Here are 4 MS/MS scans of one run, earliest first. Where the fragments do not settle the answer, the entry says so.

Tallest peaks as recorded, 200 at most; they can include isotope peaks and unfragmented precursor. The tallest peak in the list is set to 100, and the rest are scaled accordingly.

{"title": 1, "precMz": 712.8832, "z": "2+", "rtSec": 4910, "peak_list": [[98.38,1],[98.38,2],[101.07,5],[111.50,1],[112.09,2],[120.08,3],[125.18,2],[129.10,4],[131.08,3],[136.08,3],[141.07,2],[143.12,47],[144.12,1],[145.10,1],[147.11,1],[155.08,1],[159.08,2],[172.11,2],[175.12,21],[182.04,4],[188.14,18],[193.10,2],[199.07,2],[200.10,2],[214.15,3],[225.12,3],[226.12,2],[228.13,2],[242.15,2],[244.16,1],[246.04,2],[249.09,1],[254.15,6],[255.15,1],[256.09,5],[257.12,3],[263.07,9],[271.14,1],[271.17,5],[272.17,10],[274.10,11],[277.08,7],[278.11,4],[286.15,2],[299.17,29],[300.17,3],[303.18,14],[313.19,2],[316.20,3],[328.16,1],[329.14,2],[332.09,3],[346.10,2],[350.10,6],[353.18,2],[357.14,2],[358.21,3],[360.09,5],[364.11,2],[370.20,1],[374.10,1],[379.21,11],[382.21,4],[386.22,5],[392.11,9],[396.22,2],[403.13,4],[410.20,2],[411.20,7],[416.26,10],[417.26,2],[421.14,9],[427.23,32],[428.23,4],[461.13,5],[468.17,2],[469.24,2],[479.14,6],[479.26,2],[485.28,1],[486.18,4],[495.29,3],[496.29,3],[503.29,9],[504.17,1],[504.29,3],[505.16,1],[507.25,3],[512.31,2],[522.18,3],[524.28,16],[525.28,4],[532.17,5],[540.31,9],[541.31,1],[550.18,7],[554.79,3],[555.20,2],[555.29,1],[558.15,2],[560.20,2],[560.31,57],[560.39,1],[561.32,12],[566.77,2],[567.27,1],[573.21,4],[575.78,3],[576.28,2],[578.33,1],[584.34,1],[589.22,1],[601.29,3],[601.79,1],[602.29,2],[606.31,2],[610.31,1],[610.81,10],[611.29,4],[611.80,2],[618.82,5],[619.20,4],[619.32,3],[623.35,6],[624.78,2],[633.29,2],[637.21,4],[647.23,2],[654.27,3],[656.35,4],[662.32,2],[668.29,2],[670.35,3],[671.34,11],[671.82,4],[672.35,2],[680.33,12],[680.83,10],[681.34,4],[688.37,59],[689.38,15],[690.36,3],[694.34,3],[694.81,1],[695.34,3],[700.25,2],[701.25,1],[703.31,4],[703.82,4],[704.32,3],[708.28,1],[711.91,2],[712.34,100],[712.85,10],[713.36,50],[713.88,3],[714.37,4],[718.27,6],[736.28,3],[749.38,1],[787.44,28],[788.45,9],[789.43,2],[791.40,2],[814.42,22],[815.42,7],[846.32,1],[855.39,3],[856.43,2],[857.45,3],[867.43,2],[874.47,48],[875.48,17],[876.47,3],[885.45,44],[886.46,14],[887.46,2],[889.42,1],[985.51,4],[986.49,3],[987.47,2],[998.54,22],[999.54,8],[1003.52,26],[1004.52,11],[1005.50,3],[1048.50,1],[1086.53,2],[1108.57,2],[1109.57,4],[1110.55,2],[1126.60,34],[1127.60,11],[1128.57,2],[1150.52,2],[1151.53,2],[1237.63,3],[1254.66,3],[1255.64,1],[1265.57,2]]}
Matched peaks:
y1 +R 175.12
y2 +P 272.17
y3 +N 386.22
y4 +V 485.28
y6 +GN 656.35
y8 +TG 814.42
y9 +A 885.45
y10 +I 998.54
y11 +Q 1126.60
y12 +Q 1254.66
b2 +(cam)-LQ 299.17
b3 +Q 427.23
b4 +I 540.31
y2-NH3 255.15
y11-NH3 1109.57
y12-NH3 1237.63
y12-H2O++ 618.82
y12-NH3++ 619.32
b3-NH3 410.20
a1 143.12
a2 271.17
int GNV 271.14
int QIA 313.19
immonium Q 101.07
immonium R-NH3 112.09
a1 iso1 144.12
b2 iso1 300.17
b3 iso1 428.23
y8 iso1 815.42
y9 iso1 886.46
y9 iso2 887.46
y10 iso1 999.54
y11 iso1 1127.60
Rank 1: (cam)-LQQIATGGNVNPR, good, 90%
Share of listed intensity explained: 28%

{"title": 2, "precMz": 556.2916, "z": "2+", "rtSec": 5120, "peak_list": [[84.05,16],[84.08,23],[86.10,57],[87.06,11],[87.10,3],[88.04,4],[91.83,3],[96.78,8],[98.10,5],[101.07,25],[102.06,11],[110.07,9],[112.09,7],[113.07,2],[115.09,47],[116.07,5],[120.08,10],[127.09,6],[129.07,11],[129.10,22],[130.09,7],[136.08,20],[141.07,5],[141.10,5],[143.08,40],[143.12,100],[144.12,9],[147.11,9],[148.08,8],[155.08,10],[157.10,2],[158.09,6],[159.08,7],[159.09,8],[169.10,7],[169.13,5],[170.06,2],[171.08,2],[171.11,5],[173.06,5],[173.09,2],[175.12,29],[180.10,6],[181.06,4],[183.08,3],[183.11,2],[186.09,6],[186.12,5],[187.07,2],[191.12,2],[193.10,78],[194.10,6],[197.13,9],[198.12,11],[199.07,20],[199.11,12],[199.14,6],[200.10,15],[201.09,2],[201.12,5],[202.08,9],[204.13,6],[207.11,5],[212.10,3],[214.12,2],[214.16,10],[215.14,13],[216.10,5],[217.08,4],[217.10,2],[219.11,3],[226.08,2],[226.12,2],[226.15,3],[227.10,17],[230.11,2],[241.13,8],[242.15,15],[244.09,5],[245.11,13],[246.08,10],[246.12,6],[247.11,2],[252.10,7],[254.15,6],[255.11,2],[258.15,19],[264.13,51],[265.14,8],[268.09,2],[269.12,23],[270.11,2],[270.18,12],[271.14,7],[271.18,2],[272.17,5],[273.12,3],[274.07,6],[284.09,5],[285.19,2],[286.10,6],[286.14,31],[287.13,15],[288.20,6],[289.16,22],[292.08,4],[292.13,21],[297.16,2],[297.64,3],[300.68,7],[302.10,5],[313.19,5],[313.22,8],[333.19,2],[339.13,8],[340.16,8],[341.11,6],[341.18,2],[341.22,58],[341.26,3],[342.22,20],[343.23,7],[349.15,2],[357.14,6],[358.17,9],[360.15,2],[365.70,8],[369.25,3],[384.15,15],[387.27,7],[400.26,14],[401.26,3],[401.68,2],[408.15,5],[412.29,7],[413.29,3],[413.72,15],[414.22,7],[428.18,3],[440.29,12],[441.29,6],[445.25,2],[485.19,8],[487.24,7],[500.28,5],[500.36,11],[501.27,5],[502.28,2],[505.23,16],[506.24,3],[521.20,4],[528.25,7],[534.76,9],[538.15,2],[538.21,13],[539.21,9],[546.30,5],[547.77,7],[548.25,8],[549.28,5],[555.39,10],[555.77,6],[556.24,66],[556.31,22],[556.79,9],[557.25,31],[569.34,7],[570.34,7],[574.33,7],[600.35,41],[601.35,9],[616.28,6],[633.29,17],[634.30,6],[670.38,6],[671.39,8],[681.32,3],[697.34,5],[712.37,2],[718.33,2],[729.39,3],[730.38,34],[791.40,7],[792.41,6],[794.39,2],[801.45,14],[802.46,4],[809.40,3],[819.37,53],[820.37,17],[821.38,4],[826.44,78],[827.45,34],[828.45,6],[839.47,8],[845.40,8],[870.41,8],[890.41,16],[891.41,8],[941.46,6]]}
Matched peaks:
y1 +R 175.12
y5 600.35
y5++ 300.68
y6 +E 729.39
y7 +P 826.44
y7++ 413.72
y8 +D 941.46
b1 +(cam)-I 171.11
b2 +D 286.14
b7 809.40
y1-NH3 158.09
y6-NH3 712.37
a1 143.12
a2 258.15
immonium E-H2O 84.05
immonium L/I 86.10
immonium D 88.04
immonium Q 101.07
immonium E 102.06
immonium R-NH3 112.09
immonium L/I iso1 87.10
a1 iso1 144.12
y7++ iso1 414.22
y5 iso1 601.35
y7 iso1 827.45
y7 iso2 828.45
Rank 1: (cam)-IDPEPSLQR, fair, 70% / ID(cam)PEPSLQR, speculative, 15%
The peaks do not settle the modification site.

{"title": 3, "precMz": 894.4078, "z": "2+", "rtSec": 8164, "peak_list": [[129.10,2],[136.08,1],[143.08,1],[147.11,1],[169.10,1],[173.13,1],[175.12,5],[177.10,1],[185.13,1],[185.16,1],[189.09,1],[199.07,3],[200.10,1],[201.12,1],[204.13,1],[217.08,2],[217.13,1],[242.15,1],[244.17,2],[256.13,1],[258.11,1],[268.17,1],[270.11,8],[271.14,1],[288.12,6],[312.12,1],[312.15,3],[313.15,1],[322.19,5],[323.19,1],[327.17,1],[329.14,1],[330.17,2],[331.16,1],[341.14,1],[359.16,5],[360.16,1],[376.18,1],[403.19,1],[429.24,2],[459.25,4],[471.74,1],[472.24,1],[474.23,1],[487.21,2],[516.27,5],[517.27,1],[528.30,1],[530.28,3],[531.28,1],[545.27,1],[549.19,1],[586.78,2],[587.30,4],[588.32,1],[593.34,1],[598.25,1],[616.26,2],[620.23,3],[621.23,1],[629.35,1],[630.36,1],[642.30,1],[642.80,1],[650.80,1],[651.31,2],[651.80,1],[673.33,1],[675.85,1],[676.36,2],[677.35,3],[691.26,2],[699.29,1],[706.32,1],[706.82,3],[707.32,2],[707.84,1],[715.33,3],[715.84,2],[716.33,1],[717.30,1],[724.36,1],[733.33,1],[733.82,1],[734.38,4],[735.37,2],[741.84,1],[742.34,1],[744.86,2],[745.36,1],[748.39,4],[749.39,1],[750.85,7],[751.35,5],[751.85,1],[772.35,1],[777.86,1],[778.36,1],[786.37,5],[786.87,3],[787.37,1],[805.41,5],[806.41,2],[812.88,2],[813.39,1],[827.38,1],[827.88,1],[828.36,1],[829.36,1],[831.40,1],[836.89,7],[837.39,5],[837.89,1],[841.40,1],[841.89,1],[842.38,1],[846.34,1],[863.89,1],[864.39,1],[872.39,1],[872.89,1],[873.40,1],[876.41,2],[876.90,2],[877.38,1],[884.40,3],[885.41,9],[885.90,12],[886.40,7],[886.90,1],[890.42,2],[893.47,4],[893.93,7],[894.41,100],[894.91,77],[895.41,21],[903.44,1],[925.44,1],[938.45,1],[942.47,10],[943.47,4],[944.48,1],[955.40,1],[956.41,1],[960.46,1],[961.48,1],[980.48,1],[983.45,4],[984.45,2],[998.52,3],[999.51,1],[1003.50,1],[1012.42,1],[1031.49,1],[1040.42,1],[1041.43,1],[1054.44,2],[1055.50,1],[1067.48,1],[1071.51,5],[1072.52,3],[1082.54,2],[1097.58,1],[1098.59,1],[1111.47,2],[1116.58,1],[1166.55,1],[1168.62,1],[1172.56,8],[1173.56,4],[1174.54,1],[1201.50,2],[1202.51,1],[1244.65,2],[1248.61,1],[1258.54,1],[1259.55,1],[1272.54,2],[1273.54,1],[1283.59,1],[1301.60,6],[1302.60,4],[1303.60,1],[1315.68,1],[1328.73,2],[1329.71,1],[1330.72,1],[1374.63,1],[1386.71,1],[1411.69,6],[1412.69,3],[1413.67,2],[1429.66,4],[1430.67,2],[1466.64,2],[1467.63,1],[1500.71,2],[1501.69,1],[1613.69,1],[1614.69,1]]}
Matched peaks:
y1 +R 175.12
y2 +F 322.19
y3 +H(cam) 516.27
y4 +A 587.30
y5 +F 734.38
y6 +A 805.41
y7 +H 942.47
y7++ 471.74
y8 +E 1071.51
y9 +T 1172.56
y9++ 586.78
y10 +E 1301.60
y10++ 651.31
y11 +Q 1429.66
y11++ 715.33
y12++ +A 750.85
y13++ +A 786.37
y14++ +T 836.89
b2 +DT 217.08
b3 +A 288.12
b4 +A 359.16
b5 +Q 487.21
b6 +E 616.26
b7 +T 717.30
b8 +E 846.34
b10 +HA 1054.44
b11 +F 1201.50
b12 +A 1272.54
b13 +H(cam) 1466.64
b14 +F 1613.69
y7-NH3 925.44
y10-H2O 1283.59
y10-H2O++ 642.30
y11-H2O++ 706.32
y11-NH3++ 706.82
y12-H2O++ 741.84
y12-NH3++ 742.34
y13-NH3++ 777.86
y14-H2O++ 827.88
b2-H2O 199.07
b3-H2O 270.11
b4-H2O 341.14
b6-H2O 598.25
b7-H2O 699.29
a2 189.09
parent-H2O++ 885.41
parent-NH3++ 885.90
parent++ 894.41
int AA 143.08
int AQ 200.10
int QE 258.11
int AAQ 271.14
int AQE 329.14
y2 iso1 323.19
b4 iso1 360.16
y3 iso1 517.27
y10-H2O++ iso1 642.80
y11-NH3++ iso1 707.32
y11++ iso1 715.84
y11++ iso2 716.33
y5 iso1 735.37
y12++ iso1 751.35
y12++ iso2 751.85
y13-NH3++ iso1 778.36
y13++ iso1 786.87
y13++ iso2 787.37
y6 iso1 806.41
y14++ iso1 837.39
y14++ iso2 837.89
parent-NH3++ iso1 886.40
parent-NH3++ iso2 886.90
parent++ iso1 894.91
parent++ iso2 895.41
y7 iso1 943.47
y7 iso2 944.48
y8 iso1 1072.52
y9 iso1 1173.56
b11 iso1 1202.51
b12 iso1 1273.54
y10 iso1 1302.60
y10 iso2 1303.60
y11 iso1 1430.67
b13 iso1 1467.63
b14 iso1 1614.69
Rank 1: DTAAQETEHAFAH(cam)FR, tentative, 50% / DTAAQETEH(cam)AFAHFR, speculative, 25%
The peaks do not settle the modification site.

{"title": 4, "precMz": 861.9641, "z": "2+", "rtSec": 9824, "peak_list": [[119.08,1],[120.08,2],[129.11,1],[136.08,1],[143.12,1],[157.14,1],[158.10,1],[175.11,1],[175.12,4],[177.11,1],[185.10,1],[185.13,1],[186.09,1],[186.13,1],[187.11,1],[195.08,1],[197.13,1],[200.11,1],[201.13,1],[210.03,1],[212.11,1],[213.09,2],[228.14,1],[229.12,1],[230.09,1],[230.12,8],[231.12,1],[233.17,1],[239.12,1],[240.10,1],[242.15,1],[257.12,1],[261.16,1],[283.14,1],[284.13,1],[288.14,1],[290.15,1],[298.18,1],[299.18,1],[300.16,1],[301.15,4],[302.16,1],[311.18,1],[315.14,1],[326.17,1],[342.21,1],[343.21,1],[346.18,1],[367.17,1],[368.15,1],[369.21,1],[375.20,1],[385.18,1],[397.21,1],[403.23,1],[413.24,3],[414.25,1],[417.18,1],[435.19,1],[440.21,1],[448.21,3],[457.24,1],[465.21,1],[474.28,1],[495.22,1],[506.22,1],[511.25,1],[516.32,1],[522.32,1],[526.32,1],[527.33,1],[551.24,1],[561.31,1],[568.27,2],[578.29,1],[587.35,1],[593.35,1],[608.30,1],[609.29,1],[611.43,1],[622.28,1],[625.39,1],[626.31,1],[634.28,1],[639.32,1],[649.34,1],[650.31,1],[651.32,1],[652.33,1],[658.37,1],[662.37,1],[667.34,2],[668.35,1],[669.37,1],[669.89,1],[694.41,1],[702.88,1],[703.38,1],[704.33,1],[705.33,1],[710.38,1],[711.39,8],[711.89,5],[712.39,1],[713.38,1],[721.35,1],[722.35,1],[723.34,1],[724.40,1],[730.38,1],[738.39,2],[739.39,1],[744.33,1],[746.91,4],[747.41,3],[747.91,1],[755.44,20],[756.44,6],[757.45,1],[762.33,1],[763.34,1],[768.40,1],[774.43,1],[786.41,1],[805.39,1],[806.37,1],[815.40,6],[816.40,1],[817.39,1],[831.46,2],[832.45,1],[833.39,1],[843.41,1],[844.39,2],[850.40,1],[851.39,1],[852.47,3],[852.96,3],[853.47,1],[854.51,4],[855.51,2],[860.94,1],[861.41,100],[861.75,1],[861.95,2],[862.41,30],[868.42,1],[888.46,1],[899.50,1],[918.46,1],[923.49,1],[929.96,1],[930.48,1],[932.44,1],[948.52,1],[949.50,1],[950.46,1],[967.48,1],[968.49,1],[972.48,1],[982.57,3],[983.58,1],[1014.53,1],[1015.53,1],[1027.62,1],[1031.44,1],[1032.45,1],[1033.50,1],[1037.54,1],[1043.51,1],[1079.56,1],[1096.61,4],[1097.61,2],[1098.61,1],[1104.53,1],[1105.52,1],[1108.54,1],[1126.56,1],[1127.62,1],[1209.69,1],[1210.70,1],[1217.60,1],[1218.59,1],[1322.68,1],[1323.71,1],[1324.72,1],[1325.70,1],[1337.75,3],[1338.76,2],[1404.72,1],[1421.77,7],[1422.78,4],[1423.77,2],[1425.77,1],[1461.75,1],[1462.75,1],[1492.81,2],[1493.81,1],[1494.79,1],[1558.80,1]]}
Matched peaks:
y4 346.18
y8 786.41
y9 +L 899.50
y10 +D 1014.53
y11 +L 1127.62
y13 +PL 1337.75
y13++ 669.37
b2 +QQ 257.12
b3 +Q 385.18
y14-H2O++ 724.40
b2-NH3 240.10
b3-H2O 367.17
b3-NH3 368.15
b4-NH3 465.21
b5-NH3 578.29
parent-H2O++ 852.47
parent-NH3++ 852.96
parent-NH3++ iso1 853.47
y10 iso1 1015.53
y13 iso1 1338.76
Rank 1: QQQPLLDLQAQIGGGR picked at isotope +1, fair, 75%

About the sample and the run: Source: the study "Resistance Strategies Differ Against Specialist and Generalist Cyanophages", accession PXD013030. Recorded for this sample: organism: Synechococcus; treatment: cyanophage infection. The peptides come from proteins digested with trypsin. The fragmentation method was HCD, and the measurements were made on Q Exactive.